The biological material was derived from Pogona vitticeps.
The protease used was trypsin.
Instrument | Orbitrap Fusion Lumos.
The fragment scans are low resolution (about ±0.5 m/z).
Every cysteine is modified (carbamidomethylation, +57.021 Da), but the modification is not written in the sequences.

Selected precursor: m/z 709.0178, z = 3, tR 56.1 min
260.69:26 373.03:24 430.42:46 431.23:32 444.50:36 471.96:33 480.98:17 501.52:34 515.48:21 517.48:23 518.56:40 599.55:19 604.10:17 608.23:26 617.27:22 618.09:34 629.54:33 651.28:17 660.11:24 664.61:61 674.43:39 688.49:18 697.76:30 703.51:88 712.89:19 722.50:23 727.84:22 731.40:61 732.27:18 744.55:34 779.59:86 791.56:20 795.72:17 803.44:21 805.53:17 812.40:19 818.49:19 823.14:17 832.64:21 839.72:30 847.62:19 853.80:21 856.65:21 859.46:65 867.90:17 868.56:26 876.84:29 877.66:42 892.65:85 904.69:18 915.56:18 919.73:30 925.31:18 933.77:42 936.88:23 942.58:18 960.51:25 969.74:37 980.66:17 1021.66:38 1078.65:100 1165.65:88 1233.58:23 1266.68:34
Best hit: RTGEGKDDTSGELDFSGLLK
Confidence: very strong
Runners-up: none
PTMs: none
Molecular formula: C89H145N25O35
Theoretical neutral mass: 2124.0335 Da
Precursor mass error: -0.9 ppm
Explained intensity: 55%
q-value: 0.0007
Source protein: Myosin-binding protein C, fast-type isoform X1 (MYBPC2, A0A6J0UT60)
Position in protein: 169-188
Species: Pogona vitticeps
Stretches of unproven order: R1-E4, G17-L18, L19-K20
Annotated peaks: b7++ = 373.03 | y4 = 430.42 | b4 = 444.50 | b9++ = 480.98 | b5 = 501.52 | b10-H2O++ = 515.48 | y5 = 517.48 | b6 = 629.54 | y6 = 664.61 | precursor-H2O+++ = 703.51 | b14-H2O++ = 722.50 | b14++ = 731.40 | b7 = 744.55 | y7 = 779.59 | b16-H2O++ = 839.72 | b8 = 859.46 | y8 = 892.65 | b18++ = 933.77 | b9-H2O = 942.58 | b9 = 960.51 | y9 = 1021.66 | y10 = 1078.65 | y11 = 1165.65 | b12 = 1233.58 | y12 = 1266.68